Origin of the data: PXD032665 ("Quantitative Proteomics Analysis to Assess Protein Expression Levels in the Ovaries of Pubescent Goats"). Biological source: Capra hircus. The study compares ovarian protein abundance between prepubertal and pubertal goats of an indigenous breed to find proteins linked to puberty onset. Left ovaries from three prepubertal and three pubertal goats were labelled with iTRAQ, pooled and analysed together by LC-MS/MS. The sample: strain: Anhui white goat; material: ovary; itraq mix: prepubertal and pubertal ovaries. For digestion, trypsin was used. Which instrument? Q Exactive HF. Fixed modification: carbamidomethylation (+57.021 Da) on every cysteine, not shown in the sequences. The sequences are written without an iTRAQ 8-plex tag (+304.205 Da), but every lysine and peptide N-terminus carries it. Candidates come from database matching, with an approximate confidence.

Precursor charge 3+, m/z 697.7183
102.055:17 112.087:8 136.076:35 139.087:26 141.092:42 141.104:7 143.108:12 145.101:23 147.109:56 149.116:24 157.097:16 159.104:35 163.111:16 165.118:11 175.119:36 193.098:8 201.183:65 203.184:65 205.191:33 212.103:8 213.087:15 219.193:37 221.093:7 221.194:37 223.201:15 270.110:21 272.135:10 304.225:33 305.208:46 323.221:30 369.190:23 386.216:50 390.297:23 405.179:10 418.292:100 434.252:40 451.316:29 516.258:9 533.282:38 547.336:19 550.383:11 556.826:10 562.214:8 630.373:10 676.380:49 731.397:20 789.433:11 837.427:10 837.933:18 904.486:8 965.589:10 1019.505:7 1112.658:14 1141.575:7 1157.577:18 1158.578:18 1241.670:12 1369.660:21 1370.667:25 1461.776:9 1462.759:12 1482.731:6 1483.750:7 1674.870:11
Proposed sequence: LPDGYEFKFPNR
How sure: 99%
Chemical formula: C84[13C]14H147N23[15N]2O25; Mass error: -3.8 ppm; Bonds covered: 8 of 11; Precursor neutral mass: 2090.133 Da
Fragment matches: 102.055 is Imm-E; 112.087 is Imm-R-NH3; 136.076 is Imm-Y; 175.119 is y1; 270.110 is internal PDG; 272.135 is y2-NH3; 369.190 is y3-NH3; 386.216 is y3; 390.297 is a1; 418.292 is b1; 516.258 is y4-NH3; 533.282 is y4; 556.826 is y6++; 562.214 is internal PDGYE; 630.373 is b3; 731.397 is y9++; 837.427 is y11++; 837.933 is y11++ isotope; 965.589 is y5; 1112.658 is y6; 1241.670 is y7; 1461.776 is y9